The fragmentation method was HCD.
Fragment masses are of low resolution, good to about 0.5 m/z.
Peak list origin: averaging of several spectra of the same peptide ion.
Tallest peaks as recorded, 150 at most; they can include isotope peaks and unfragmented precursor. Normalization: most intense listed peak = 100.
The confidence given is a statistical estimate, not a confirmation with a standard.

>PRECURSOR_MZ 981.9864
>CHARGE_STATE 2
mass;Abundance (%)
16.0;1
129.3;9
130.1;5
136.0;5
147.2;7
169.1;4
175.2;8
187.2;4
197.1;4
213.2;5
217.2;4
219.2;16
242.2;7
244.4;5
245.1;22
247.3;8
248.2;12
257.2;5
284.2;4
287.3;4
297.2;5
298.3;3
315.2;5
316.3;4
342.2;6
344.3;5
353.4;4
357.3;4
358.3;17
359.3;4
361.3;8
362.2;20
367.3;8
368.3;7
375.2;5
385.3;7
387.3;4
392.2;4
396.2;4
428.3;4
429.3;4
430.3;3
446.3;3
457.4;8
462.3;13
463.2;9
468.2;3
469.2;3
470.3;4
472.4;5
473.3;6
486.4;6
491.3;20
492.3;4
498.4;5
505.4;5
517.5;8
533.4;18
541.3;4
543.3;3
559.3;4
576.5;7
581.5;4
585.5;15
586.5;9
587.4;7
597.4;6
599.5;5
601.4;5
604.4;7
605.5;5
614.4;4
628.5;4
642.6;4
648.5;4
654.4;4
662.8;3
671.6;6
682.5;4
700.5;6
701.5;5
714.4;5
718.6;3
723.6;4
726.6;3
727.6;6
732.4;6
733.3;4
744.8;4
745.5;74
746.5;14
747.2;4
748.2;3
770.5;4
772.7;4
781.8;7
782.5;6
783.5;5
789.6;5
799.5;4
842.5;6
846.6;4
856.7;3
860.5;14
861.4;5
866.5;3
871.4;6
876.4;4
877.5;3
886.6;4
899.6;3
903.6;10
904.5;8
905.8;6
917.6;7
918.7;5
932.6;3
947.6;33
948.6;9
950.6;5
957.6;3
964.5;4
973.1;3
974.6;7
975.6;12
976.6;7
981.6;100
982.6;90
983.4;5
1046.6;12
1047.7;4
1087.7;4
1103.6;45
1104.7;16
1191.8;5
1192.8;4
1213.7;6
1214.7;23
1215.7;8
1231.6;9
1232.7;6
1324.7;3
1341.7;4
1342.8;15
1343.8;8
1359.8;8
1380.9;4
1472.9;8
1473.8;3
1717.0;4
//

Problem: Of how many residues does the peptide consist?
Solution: Number of residues: 18.

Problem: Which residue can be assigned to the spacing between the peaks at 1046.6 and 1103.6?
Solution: Peak-to-peak difference 57.0; matches glycine (G), residue mass 57.0.

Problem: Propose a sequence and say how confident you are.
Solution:
1) FVDELQQGVSDPDATLTK [99%]

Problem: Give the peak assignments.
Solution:
m/z 147.2: y1
m/z 219.2: a2
m/z 247.3: b2
m/z 248.2: y2
m/z 361.3: y3
m/z 362.2: b3
m/z 462.3: y4
m/z 473.3: b4-H2O
m/z 491.3: b4
m/z 492.3: b4 isotope
m/z 533.4: y5
m/z 576.5: a5
m/z 604.4: b5
m/z 648.5: y6
m/z 671.6: y13-H2O²⁺
m/z 714.4: b6-H2O
m/z 732.4: b6
m/z 745.5: y7
m/z 746.5: y7 isotope
m/z 860.5: y8 or b7
m/z 917.6: b8
m/z 918.7: b8 isotope
m/z 947.6: y9
m/z 948.6: y9 isotope
m/z 1046.6: y10
m/z 1047.7: y10 isotope
m/z 1103.6: y11
m/z 1104.7: y11 isotope
m/z 1213.7: y12-H2O
m/z 1214.7: y12-NH3
m/z 1215.7: y12-NH3 isotope
m/z 1231.6: y12
m/z 1232.7: y12 isotope
m/z 1341.7: y13-H2O
m/z 1342.8: y13-NH3
m/z 1343.8: y13-NH3 isotope
m/z 1359.8: y13
m/z 1472.9: y14
m/z 1717.0: y16

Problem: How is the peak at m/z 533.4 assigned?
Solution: At m/z 533.4 the ion is y5, which denotes the last 5 residues (ATLTK), charge 1+.